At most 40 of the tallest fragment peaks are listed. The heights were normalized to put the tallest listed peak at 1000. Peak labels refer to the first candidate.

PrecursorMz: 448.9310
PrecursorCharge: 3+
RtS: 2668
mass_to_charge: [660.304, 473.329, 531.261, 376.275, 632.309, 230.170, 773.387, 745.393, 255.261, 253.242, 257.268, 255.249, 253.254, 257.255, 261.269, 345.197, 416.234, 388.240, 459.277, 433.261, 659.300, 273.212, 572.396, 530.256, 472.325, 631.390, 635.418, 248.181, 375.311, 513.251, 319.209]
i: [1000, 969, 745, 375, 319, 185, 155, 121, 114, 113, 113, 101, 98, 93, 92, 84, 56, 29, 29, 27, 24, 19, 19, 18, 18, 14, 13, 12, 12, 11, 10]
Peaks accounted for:
660.304,b4
473.329,y2
531.261,b3
376.275,y1
632.309,a4
230.170,cleaved tag
773.387,b5
745.393,a5
345.197,b1
416.234,b2
388.240,a2
572.396,y3
513.251,b3-H2O
Peptide: (+229.16)-DADEIVPK(+229.16), 99%
Modifications: a TMT 6/10/11-plex tag on the N-terminus and a TMT 6/10/11-plex tag on K8
Theoretical neutral mass: 1343.7702 Da
Share of listed intensity explained: 82%
Backbone bonds with an ion: 7 of 7
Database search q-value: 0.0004
Residues the ladder does not order: none

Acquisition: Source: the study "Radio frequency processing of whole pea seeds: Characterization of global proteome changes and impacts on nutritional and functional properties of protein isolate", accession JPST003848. The biological material was derived from Lathyrus oleraceus subsp. oleraceus. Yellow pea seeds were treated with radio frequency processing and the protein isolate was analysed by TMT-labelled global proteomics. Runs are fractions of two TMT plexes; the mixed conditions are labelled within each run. Sample details: material: seed protein isolate. The proteins had been digested by trypsin. The peptides were measured on Q Exactive.